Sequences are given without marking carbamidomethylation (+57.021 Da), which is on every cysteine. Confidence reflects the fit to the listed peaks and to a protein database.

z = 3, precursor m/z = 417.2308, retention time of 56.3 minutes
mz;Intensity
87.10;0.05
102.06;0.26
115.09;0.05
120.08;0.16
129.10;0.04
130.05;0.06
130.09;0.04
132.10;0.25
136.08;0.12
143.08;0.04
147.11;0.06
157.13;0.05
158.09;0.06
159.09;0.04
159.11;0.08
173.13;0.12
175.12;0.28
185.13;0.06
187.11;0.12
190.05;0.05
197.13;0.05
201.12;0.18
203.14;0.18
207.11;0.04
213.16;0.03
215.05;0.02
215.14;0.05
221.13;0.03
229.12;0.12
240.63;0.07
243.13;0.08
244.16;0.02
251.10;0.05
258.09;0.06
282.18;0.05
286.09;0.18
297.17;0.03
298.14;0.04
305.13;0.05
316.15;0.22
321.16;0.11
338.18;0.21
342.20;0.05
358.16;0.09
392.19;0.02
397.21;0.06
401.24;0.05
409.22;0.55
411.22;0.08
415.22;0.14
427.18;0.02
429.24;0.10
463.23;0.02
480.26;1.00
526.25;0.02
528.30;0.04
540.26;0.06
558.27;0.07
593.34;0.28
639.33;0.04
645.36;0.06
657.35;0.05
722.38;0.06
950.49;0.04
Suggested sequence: VSLDLEIAAYR (prob. 0.99)
Modified residues: none
Error: -0.7 ppm
Intensity explained: 74%
Backbone bonds with an ion: 9 of 10
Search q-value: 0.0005
From protein: Lamin (PSYICH_LOCUS3194, A0A9P0CK42)
Residues: 367-377
Organism: Psylliodes chrysocephalus
Measured neutral mass: 1248.671 Da
Ion assignments: imm. E 102.06 | internal AA-CO 115.09 | imm. Y 136.08 | internal AA 143.08 | internal IA-CO 157.13 | y1-NH3 158.09 | a2 159.11 | internal SL-CO 173.13 | y1 175.12 | internal IA 185.13 | b2 187.11 | internal SL 201.12 | internal LE-CO 215.14 | internal LD 229.12 | y4++ 240.63 | internal LE 243.13 | b3-H2O 282.18 | y5++ 297.17 | internal SLD-H2O 298.14 | internal SLD 316.15 | y2-NH3 321.16 | y2 338.18 | internal LDL 342.20 | internal DLE 358.16 | y3-NH3 392.19 | b4-H2O 397.21 | y3 409.22 | parent-H2O+++ 411.22 | b4 415.22 | internal SLDL 429.24 | y4-NH3 463.23 | y4 480.26 | b5 528.30 | y5 593.34 | b6-H2O 639.33 | b6 657.35 | y6 722.38 | y8 950.49

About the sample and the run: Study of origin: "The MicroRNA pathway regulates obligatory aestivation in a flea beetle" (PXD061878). Source species: Psylliodes chrysocephalus. Sample details: material: whole body, adult females (pool of 4). Protease used: trypsin. Peptides were fragmented with HCD and the spectra were recorded on Q Exactive.